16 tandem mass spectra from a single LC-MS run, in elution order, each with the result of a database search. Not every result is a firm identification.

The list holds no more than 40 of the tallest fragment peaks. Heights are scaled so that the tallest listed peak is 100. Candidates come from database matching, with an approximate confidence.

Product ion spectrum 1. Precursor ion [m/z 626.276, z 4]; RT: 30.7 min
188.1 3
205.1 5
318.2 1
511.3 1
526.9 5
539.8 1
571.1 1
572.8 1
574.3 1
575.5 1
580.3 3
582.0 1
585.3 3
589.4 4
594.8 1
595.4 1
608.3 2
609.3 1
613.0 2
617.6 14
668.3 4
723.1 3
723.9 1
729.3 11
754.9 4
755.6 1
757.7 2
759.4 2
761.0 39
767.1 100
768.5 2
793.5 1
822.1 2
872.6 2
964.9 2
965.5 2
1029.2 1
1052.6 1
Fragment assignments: 767.1 is b22+++ | 761.0 is b22-H2O+++ or b22-NH3+++ | 729.3 is b21+++ | 526.9 is b10++ | 205.1 is y1 | 872.6 is b17++
Possible peptides:
#1 HTSTAM[+15.9949]AAQHGMDDDGTGQKQIW [moderate, 75%]
#2 HTSTAMAAQHGM[+15.9949]DDDGTGQKQIW [very weak, 15%]
From protein: Gelsolin (GSN, P06396); Position in protein: 428-450; Measured neutral mass: 2501.075 Da

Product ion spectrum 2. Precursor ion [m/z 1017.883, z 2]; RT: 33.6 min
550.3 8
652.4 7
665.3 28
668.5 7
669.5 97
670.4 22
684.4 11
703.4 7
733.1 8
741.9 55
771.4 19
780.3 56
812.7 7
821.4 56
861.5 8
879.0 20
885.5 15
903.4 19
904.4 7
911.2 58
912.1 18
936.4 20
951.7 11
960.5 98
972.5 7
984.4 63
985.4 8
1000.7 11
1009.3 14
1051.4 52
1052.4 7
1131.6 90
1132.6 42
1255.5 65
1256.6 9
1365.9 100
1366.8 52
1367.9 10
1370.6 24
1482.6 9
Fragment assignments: 960.5 is y15++ | 1255.5 is y10 | 984.4 is y7 | 780.3 is b6 | 821.4 is y13++ | 741.9 is b12++ | 1051.4 is b9 | 665.3 is b5 | 1370.6 is y11 | 879.0 is y14++ or b14++ | 936.4 is b8 | 684.4 is b11++ | 1256.6 is y10 M+1 | 1482.6 is b12 | 985.4 is y7 M+1 | 550.3 is b4 | 861.5 is b7-H2O | 1052.4 is b9 M+1
Possible peptides:
#1 DYDRDDVGDRC[+57.0215]DNC[+57.0215]PY [very strong, 99%]
Theoretical neutral mass: 2033.7480 Da; Intensity explained: 49%; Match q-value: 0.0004; From protein: Thrombospondin-1 (THBS1, P07996); Position in protein: 764-779; Measured neutral mass: 2033.751 Da

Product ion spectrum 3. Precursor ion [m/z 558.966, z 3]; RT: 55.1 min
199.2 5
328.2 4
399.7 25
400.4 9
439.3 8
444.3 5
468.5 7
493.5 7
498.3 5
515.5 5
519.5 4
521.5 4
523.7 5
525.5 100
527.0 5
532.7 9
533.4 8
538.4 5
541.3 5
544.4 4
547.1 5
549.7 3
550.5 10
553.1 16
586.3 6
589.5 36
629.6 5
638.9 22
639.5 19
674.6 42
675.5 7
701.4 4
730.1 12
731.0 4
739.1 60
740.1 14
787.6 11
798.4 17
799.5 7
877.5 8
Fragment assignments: 525.5 is y14+++ | 739.1 is y13++ | 674.6 is y12++ | 589.5 is y10++ | 399.7 is y7++ | 638.9 is y11++ | 798.4 is y7 | 553.1 is precursor-H2O+++ | 730.1 is y13-H2O++ | 787.6 is y14++ | 532.7 is y9++ | 877.5 is b8 | 439.3 is b8++ | 468.5 is y8++ | 799.5 is y7 M+1 | 586.3 is y5 | 199.2 is b2 | 328.2 is b3 | 701.4 is y6
Possible peptides:
#1 TPEAVIEHPDAVRQL [very strong, 99%]
Theoretical neutral mass: 1673.8737 Da; Intensity explained: 74%; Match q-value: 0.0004; From protein: S-methylmethionine--homocysteine S-methyltransferase BHMT2 (BHMT2, Q9H2M3); Position in protein: 45-59; Measured neutral mass: 1673.876 Da

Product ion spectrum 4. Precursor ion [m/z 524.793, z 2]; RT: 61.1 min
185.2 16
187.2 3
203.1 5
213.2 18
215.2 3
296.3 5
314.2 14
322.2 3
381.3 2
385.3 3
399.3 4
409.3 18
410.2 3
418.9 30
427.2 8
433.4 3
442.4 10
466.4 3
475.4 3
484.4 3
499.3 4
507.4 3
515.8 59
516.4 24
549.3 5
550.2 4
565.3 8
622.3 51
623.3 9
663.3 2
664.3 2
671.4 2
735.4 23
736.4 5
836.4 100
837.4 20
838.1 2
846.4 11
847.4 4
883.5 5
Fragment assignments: 836.4 is y7 | 515.8 is precursor-H2O++ | 622.3 is y5 | 418.9 is y7++ | 735.4 is y6 | 837.4 is y7 M+1 | 409.3 is b4-H2O | 213.2 is b2 | 185.2 is a2 | 314.2 is b3 | 442.4 is b8++ | 623.3 is y5 M+1 | 565.3 is y4 | 427.2 is b4 | 296.3 is b3-H2O | 883.5 is b8 | 736.4 is y6 M+1 | 399.3 is a4 | 484.4 is b5 | 475.4 is y8++ | 410.2 is b4-H2O M+1 | 322.2 is y2
Possible peptides:
#1 VITIGNERF [strong, 90%]
Theoretical neutral mass: 1047.5713 Da; Intensity explained: 83%; Measured neutral mass: 1047.571 Da

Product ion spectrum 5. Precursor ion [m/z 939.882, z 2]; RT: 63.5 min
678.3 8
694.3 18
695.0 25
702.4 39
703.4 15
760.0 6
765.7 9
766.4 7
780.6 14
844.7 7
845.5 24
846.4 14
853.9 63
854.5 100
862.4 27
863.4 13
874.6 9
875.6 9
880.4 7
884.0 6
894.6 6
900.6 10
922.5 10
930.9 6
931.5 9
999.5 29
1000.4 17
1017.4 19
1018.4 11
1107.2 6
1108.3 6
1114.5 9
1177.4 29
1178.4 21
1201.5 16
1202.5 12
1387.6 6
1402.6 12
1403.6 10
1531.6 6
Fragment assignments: 853.9 is y15++ | 702.4 is y7 | 1177.4 is b10 | 999.5 is y9 | 862.4 is y8 | 1178.4 is b10 M+1 | 1017.4 is b9 | 694.3 is y12++ | 1000.4 is y9 M+1 | 1201.5 is y11 | 703.4 is y7 M+1 | 780.6 is y14++ | 863.4 is y8 M+1 | 1402.6 is b12 | 1202.5 is y11 M+1 | 1018.4 is b9 M+1 | 1403.6 is b12 M+1 | 1114.5 is y10 | 678.3 is b6 | 880.4 is b8 | 930.9 is precursor-H2O++ | 1387.6 is y12
Possible peptides:
#1 GDFGDWSDHC[+57.0215]PKGAC[+57.0215]GL [very strong, 99%]
Theoretical neutral mass: 1877.7461 Da; Intensity explained: 60%; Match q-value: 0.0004; From protein: Vitelline membrane outer layer protein 1 homolog (VMO1, Q7Z5L0); Position in protein: 160-176; Measured neutral mass: 1877.749 Da

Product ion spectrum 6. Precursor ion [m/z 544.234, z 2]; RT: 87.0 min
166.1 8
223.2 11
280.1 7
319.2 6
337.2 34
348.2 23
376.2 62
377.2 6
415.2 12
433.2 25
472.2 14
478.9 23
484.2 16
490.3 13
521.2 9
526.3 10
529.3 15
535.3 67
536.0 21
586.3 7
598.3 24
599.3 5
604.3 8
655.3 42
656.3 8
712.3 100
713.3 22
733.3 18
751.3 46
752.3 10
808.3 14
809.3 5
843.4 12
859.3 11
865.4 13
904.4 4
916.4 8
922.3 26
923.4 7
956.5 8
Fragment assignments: 712.3 is y9 | 535.3 is precursor-H2O++ | 376.2 is b5 | 751.3 is b10 | 655.3 is y8 | 337.2 is y4 | 922.3 is b13 | 433.2 is b6 | 598.3 is y7 | 348.2 is a5 | 713.3 is y9 M+1 | 733.3 is b10-H2O | 484.2 is y5 | 529.3 is b8-H2O | 472.2 is b7-H2O | 808.3 is b11 | 865.4 is b12 | 490.3 is b7 | 415.2 is b6-H2O | 223.2 is y2 | 859.3 is y10 | 752.3 is b10 M+1 | 166.1 is y1 | 916.4 is y11 | 604.3 is b9 | 656.3 is y8 M+1 | 586.3 is b9-H2O | 923.4 is b13 M+1 | 280.1 is y3 | 319.2 is y4-H2O | 377.2 is b5 M+1 | 809.3 is b11 M+1 | 599.3 is y7 M+1 | 904.4 is b13-H2O
Possible peptides:
#1 GGGGFGGGGFGGGF [very strong, 99%]
Theoretical neutral mass: 1086.4519 Da; Intensity explained: 89%; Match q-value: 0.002; From protein: Keratin, type I cytoskeletal 10 (KRT10, P13645); Position in protein: 118-131; Measured neutral mass: 1086.453 Da

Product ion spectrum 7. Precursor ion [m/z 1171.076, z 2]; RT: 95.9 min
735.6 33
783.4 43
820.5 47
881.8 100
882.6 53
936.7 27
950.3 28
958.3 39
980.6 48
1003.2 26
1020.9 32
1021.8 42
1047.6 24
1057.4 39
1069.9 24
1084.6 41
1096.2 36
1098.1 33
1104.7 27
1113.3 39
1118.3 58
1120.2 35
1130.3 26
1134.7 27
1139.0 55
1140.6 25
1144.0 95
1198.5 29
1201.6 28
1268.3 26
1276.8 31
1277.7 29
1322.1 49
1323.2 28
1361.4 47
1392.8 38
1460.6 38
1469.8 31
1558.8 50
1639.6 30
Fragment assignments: 1558.8 is b15 | 980.6 is b10 | 1361.4 is y12 | 783.4 is y7 | 1460.6 is y13 | 1198.5 is y11
Possible peptides:
#1 ASVKTPALIVYGDQDPM[+15.9949]GQTSF [weak, 60%]
Measured neutral mass: 2340.137 Da

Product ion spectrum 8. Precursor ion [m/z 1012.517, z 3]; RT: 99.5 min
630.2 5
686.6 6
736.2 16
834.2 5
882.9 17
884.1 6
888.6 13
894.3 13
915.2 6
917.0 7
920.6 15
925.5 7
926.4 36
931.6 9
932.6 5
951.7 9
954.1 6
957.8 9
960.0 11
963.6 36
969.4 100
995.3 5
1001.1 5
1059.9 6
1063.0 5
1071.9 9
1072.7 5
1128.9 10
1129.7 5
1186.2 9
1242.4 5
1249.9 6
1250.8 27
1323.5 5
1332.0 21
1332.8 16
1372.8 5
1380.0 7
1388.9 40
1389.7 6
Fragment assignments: 1332.0 is b23++ | 736.2 is b13++ | 894.3 is y7 or b16++ | 1128.9 is b20++ | 931.6 is b8 | 1071.9 is b19++ | 1249.9 is y10 | 686.6 is b12++ | 932.6 is b8 M+1 | 630.2 is b11++
Possible peptides:
#1 AIKERIGYPDDIVSNDNKLNNEYLEL [strong, 90%]
Theoretical neutral mass: 3034.5247 Da; Intensity explained: 19%; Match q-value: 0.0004; From protein: Neprilysin (MME, P08473); Position in protein: 475-500; Measured neutral mass: 3034.529 Da

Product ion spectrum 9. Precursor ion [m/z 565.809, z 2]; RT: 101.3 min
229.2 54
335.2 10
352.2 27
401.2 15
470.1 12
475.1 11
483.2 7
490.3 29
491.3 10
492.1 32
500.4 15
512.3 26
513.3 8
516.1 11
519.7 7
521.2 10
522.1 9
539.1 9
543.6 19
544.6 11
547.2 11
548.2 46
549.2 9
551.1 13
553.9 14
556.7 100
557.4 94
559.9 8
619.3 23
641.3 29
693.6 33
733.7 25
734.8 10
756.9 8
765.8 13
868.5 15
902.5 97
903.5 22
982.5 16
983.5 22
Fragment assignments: 556.7 is precursor-H2O++ | 902.5 is b9 | 229.2 is y2 | 490.3 is b5 | 641.3 is y6 | 512.3 is y5 | 619.3 is b6 | 903.5 is b9 M+1 | 491.3 is b5 M+1 | 513.3 is y5 M+1
Possible peptides:
#1 YLGGVEPSVPL [moderate, 80%]
Measured neutral mass: 1129.603 Da

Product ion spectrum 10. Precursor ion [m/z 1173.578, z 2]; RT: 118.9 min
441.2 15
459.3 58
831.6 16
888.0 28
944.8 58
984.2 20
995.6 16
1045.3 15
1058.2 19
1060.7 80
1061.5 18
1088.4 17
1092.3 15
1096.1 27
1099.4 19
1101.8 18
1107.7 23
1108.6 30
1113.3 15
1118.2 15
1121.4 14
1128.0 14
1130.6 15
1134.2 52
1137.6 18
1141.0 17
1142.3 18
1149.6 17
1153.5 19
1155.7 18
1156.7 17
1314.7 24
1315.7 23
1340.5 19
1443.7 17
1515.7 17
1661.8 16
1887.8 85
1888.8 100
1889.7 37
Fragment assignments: 1888.8 is b16 M+1 | 1887.8 is b16 | 1060.7 is y18++ | 944.8 is b16++ | 459.3 is y4 | 888.0 is b15++ | 1314.7 is b11 | 1315.7 is b11 M+1 | 1443.7 is b12 | 831.6 is b14++ | 1661.8 is b14 | 441.2 is y4-H2O
Possible peptides:
#1 ILPDQDKM[+15.9949]EEVEAM[+15.9949]LLPETL [strong, 90%]
Theoretical neutral mass: 2345.1382 Da; Intensity explained: 48%; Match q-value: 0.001; From protein: Alpha-1-antichymotrypsin (SERPINA3, P01011); Position in protein: 277-296; Measured neutral mass: 2345.141 Da

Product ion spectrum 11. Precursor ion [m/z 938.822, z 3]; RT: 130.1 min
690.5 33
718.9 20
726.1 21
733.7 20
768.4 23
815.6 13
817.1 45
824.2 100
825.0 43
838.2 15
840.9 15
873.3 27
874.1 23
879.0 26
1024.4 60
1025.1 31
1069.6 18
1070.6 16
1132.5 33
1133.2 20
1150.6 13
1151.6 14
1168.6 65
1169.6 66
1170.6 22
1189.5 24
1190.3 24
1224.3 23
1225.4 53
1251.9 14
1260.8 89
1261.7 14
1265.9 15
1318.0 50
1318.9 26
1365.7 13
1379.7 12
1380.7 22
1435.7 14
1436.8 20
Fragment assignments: 824.2 is y15++ | 1169.6 is y10 | 1168.6 is b12 | 1024.4 is y19++ | 690.5 is y12++ | 1132.5 is b22++ | 873.3 is y16++ | 1189.5 is b23++ | 768.4 is b8 | 1170.6 is y10 M+1 | 726.1 is y13++ | 718.9 is b15++ | 1069.6 is b11 | 1070.6 is b11 M+1 | 1435.7 is b15 | 1151.6 is b12-NH3 or y10-H2O | 1150.6 is b12-H2O | 1379.7 is y12
Possible peptides:
#1 LTAPGSQLPGFVPVAPIC[+57.0215]TDKINAANY [strong, 90%]
Theoretical neutral mass: 2813.4422 Da; Intensity explained: 49%; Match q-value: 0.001; From protein: Putative protein-lysine deacylase ABHD14B (ABHD14B, Q96IU4); Position in protein: 121-147; Measured neutral mass: 2813.444 Da

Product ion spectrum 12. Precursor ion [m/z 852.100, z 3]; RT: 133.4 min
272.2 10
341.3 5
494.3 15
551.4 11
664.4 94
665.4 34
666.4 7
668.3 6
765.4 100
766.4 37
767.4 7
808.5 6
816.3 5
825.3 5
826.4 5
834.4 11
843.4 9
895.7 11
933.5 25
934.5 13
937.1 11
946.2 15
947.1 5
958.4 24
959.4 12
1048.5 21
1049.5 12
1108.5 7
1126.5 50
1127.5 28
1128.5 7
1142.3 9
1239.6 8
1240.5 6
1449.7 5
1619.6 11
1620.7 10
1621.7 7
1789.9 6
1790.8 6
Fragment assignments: 765.4 is y8 | 664.4 is b6 | 766.4 is y8 M+1 | 665.4 is b6 M+1 | 933.5 is y10 | 1048.5 is y11 | 934.5 is y10 M+1 | 1049.5 is y11 M+1 | 551.4 is b5 | 937.1 is y18-H2O++ | 895.7 is b16++ | 272.2 is y3 | 1142.3 is b21++ | 1789.9 is b16 | 1790.8 is b16 M+1 | 668.3 is y7 | 341.3 is b3
Possible peptides:
#1 VLQPLLPQTQDSWDPAPPPSDPGV [strong, 90%]
Theoretical neutral mass: 2553.2751 Da; Intensity explained: 61%; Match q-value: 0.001; From protein: Osteoclast-associated immunoglobulin-like receptor (OSCAR, Q8IYS5); Position in protein: 259-282; Measured neutral mass: 2553.278 Da

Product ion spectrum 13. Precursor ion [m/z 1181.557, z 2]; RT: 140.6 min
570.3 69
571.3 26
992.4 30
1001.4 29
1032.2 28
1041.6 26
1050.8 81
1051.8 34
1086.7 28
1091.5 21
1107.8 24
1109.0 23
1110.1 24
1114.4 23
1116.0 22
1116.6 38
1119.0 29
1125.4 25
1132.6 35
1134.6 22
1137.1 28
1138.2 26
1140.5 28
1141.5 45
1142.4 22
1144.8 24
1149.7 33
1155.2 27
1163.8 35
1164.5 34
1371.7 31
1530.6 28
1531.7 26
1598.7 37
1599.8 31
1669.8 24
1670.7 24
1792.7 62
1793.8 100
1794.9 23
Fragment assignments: 570.3 is b5 | 1792.7 is y16 | 1598.7 is b14 | 1599.8 is b14 M+1 | 992.4 is y9 | 571.3 is b5 M+1 | 1669.8 is b15 | 1670.7 is b15 M+1
Possible peptides:
#1 VIEEVPGELM[+15.9949]QEDLATDDVML [weak, 60%]
Measured neutral mass: 2361.099 Da

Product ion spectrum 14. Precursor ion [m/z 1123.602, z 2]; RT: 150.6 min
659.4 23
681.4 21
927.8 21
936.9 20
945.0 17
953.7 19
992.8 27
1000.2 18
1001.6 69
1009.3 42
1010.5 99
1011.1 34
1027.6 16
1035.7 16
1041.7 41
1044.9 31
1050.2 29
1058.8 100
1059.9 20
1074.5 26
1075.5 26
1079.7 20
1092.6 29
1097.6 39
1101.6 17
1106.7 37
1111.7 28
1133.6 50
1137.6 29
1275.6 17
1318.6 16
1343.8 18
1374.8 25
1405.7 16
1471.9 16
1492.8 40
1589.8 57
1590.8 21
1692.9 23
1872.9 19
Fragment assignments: 1589.8 is b17 | 1041.7 is b11 | 1492.8 is b16 | 1106.7 is y11 | 1590.8 is b17 M+1 | 1872.9 is y19-NH3 | 1275.6 is y13-NH3 | 1035.7 is y10 | 1405.7 is b15
Possible peptides:
#1 GVTVREASPGSVAPPSPIPRGQS [moderate, 80%]
Measured neutral mass: 2245.189 Da

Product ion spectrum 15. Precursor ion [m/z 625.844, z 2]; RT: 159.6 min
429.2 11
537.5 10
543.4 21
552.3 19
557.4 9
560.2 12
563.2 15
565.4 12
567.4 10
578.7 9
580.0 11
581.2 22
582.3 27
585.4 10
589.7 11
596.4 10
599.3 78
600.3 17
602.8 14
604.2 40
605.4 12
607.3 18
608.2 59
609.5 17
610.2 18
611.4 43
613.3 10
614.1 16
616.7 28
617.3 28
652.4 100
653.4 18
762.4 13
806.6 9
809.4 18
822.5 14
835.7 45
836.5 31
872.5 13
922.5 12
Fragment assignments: 652.4 is y5 | 599.3 is b6 | 582.3 is b6-NH3 | 581.2 is b6-H2O | 653.4 is y5 M+1 | 809.4 is b8 | 600.3 is b6 M+1 | 822.5 is y7 | 922.5 is b9 | 429.2 is b4
Possible peptides:
#1 NSQVGLPILYF [moderate, 75%]
Measured neutral mass: 1249.673 Da

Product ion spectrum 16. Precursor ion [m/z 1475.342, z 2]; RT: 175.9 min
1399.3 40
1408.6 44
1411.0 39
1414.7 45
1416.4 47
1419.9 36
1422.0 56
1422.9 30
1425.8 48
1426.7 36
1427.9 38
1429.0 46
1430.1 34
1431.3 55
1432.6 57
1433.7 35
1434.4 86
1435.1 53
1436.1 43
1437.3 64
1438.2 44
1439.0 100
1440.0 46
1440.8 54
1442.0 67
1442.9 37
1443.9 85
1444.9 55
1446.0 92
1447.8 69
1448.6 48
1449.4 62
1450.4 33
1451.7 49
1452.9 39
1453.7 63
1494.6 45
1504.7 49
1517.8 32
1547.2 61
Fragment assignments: -
Possible peptides: none found
Measured neutral mass: 2948.669 Da

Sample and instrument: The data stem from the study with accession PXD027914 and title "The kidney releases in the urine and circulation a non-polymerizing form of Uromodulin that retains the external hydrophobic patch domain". The sample material stems from Homo sapiens. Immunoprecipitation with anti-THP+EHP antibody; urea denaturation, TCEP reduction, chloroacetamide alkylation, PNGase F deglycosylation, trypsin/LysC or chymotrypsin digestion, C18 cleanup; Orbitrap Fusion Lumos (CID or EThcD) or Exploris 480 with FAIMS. Sample conditions: method: Orbitrap Fusion Lumos, chymotrypsin digest, CID. The peptides come from proteins digested with chymotrypsin. Note that fragmentation was by CID. Fragment masses are of low resolution, good to about 0.5 m/z.